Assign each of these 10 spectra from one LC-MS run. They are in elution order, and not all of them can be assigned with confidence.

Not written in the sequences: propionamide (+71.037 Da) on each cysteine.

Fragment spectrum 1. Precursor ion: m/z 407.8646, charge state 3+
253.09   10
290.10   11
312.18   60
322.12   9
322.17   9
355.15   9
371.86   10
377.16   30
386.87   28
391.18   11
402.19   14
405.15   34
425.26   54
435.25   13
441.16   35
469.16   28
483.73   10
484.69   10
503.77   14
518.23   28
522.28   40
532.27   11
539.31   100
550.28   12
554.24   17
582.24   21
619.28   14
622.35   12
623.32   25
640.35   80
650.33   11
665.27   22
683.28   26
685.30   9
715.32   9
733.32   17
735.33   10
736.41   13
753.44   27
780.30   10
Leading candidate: [+27.9949]-MGDHLTNLHR
Estimated probability: 85%
Alternatives: something unlisted, probability 15%
Chemical formula: C50H80N18O16S | Share of listed intensity explained: 65% | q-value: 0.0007 | Residues the ladder does not order: M1-H4, H9-R10
What each peak is: 253.09 [internal-DH] | 312.18 [y2] | 402.19 [precursor-17^3] | 425.26 [y3] | 441.16 [a4] | 469.16 [b4] | 522.28 [y4-17] | 539.31 [y4] | 554.24 [a5] | 582.24 [b5] | 622.35 [y5-18] | 623.32 [y5-17] | 640.35 [y5] | 665.27 [b6-18] | 683.28 [b6] | 736.41 [y6-17] | 753.44 [y6] | 780.30 [b7-17]

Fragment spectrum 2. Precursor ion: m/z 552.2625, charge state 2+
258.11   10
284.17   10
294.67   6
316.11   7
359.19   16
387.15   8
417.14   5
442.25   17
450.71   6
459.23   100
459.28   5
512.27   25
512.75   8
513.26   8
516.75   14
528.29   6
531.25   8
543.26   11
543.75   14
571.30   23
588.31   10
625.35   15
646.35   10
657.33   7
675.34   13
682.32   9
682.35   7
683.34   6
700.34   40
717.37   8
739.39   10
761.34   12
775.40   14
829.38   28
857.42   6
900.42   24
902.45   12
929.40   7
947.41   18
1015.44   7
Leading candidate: ADAEEEQRR
Estimated probability: 99%
Chemical formula: C42H70N16O19 | Share of listed intensity explained: 63% | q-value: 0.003 | Residues the ladder does not order: Q7-R8
What each peak is: 258.11 [b3] | 294.67 [y4^2] | 316.11 [internal-DAE] | 359.19 [y5^2] | 387.15 [b4] | 442.25 [y3-17] | 450.71 [y7-17^2] | 459.23 [y7^2] | 459.28 [y3] | 516.75 [y8^2] | 543.26 [precursor-18^2] | 543.75 [precursor-17^2] | 571.30 [y4-17] | 588.31 [y4] | 700.34 [y5-17] | 717.37 [y5] | 829.38 [y6-17] | 900.42 [y7-17] | 929.40 [b8] | 1015.44 [y8-17]

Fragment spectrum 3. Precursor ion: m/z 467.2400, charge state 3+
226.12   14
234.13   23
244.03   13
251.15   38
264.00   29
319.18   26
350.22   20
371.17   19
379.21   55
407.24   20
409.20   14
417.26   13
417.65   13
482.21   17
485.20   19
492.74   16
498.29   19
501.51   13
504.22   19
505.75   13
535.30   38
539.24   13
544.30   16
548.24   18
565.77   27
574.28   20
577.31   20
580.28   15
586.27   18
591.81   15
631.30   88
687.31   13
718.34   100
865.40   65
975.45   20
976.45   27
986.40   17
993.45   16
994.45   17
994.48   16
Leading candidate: GVLHQFSGTET[-18.0106]NK
Estimated probability: 35%
Alternatives: GVLHQFSGT[-18.0106]ETNK, probability 35%; GVLHQFSGTE[-18.0106]TNK, probability 15%
The site of the modification is ambiguous.
What each peak is (best match): 251.15 [internal-LH] | 350.22 [internal-VLH] | 379.21 [internal-LHQ] | 407.24 [b4] | 535.30 [b5] | 565.77 [y10^2] | 574.28 [y5] | 631.30 [y6] | 718.34 [y7] | 865.40 [y8] | 975.45 [y9-18] | 976.45 [y9-17] | 993.45 [y9] | 994.45 [y9 13C]

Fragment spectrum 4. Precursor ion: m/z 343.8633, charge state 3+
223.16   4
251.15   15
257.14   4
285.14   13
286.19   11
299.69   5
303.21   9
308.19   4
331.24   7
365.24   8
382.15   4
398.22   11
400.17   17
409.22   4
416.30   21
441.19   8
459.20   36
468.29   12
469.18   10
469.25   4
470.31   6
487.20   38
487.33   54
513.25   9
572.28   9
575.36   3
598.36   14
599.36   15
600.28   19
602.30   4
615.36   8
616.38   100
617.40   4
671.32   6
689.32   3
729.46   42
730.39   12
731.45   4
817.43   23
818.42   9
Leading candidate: VISDFHLAK
Estimated probability: 85%
Alternatives: something unlisted, probability 15%
Chemical formula: C48H76N12O13 | Share of listed intensity explained: 12% | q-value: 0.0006 | Residues the ladder does not order: V1-I2, L7-K9
What each peak is: 308.19 [y5^2] | 331.24 [y3] | 409.22 [y7^2] | 468.29 [y4] | 615.36 [y5] | 730.39 [y6] | 817.43 [y7]

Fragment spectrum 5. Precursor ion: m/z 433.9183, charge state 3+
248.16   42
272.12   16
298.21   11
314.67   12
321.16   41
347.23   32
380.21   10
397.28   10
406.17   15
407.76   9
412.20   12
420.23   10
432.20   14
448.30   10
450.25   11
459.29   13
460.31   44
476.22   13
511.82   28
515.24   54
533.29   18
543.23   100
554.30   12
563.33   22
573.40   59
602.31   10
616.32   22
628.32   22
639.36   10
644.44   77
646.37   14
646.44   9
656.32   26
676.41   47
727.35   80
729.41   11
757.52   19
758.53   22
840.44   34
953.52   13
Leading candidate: LMANPEALKILS
Estimated probability: 55%
Alternatives: something unlisted, probability 45%
What each peak is: 412.20 [b4-18] | 460.31 [y4] | 573.40 [y5] | 628.32 [a6] | 644.44 [y6] | 656.32 [b6] | 727.35 [b7] | 840.44 [b8]

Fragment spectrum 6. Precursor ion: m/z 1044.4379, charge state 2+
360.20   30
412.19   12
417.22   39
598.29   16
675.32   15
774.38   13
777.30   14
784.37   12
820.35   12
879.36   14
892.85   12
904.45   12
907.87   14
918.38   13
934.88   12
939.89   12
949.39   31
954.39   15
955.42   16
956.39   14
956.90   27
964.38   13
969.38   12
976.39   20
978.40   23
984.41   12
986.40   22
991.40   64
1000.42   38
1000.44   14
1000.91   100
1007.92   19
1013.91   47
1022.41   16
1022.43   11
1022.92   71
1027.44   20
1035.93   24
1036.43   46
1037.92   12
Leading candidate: GPAETAAADSEPDTDPEEER as its M+1 isotope
Estimated probability: 25%
Alternatives: something unlisted, probability 75%
What each peak is: 598.29 [b7] | 1000.42 [b11]

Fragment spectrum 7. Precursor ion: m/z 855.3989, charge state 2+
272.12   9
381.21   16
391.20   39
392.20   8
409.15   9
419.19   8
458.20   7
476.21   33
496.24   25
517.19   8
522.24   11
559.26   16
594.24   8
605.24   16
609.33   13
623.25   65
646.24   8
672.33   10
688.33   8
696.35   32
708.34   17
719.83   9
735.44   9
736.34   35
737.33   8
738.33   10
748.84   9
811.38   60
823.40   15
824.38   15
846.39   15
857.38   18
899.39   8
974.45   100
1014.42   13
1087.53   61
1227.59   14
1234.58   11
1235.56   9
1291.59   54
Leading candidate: [+27.9949]-TTGFGMIYDSLDYAK
Estimated probability: 75%
Alternatives: something unlisted, probability 25%
What each peak is: 381.21 [y3] | 496.24 [y4] | 605.24 [b6-18] | 609.33 [y5] | 623.25 [b6] | 696.35 [y6] | 708.34 [a7] | 736.34 [b7] | 811.38 [y7] | 846.39 [precursor-18^2] | 899.39 [b8] | 974.45 [y8] | 1014.42 [b9] | 1087.53 [y9]

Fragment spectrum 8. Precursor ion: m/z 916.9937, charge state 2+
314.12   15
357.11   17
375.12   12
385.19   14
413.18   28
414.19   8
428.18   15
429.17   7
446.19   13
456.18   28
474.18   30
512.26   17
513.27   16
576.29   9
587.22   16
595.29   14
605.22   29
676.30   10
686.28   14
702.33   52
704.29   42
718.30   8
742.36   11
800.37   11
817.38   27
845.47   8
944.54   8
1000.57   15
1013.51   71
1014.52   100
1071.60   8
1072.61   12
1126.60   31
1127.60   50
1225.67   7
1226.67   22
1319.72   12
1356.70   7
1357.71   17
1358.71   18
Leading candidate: AINCATSGVVGLVNCLR as its M+1 isotope
Estimated probability: 55%
Alternatives: RMDAPASAAAVRAFLER as its M+1 isotope, probability 15%; something unlisted, probability 30%
More than one peptide fits the precursor and some of the fragments.
What each peak is (best match): 576.29 [y4] | 845.47 [y7] | 944.54 [y8]

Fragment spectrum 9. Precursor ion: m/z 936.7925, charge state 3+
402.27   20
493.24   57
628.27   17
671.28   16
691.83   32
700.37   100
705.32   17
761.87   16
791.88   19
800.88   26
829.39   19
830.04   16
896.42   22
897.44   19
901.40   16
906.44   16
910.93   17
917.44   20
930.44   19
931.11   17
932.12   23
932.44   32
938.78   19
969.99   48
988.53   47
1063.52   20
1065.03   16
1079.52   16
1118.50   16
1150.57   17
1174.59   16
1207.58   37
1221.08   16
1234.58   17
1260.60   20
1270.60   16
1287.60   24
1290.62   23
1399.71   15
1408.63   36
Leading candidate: VELFFKDDANNDPQWSEEQLIAAK as its M+1 isotope
Estimated probability: 45%
Alternatives: VELFFKDDAN[+0.9840]NDPQWSEEQLIAAK, probability 5%; VELFFKDDANN[+0.9840]DPQWSEEQLIAAK, probability 5%; something unlisted, probability 45%
What each peak is (best match): 402.27 [y4] | 628.27 [internal-PQWSE] | 700.37 [y12^2] | 901.40 [b15-18^2] | 930.44 [precursor-18^3] | 988.53 [y9] | 1174.59 [y10] | 1399.71 [y12] | 1408.63 [b12]

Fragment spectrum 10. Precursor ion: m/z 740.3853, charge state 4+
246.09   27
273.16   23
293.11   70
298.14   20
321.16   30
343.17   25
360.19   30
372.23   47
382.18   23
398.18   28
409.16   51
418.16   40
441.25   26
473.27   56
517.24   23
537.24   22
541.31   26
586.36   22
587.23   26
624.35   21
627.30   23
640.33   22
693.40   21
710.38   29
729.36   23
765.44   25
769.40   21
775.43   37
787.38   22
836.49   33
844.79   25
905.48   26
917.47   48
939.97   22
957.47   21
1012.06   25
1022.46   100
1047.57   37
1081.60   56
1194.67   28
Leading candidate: CAYEVTQAN[+0.9840]GKWEVLIGSTHILTPQK
Estimated probability: 65%
Alternatives: CAYEVTQANGKWEVLIGSTHILTPQK as its M+1 isotope, probability 20%; something unlisted, probability 15%
The 1 Da shift has two readings: isotope or deamidation.
What each peak is (best match): 246.09 [b2] | 372.23 [y3] | 409.16 [b3] | 473.27 [y4] | 541.31 [y10^2] | 586.36 [y5] | 836.49 [y7] | 1081.60 [y10] | 1194.67 [y11]

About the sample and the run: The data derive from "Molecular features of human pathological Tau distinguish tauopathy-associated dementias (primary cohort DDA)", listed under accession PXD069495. The biological source of the sample is Homo sapiens. Conditions of this sample: material: cerebral cortex; clinical group: chronic traumatic encephalopathy; extract: sarkosyl-insoluble fraction. Cleaved with trypsin. Instrument for these spectra: timsTOF Pro.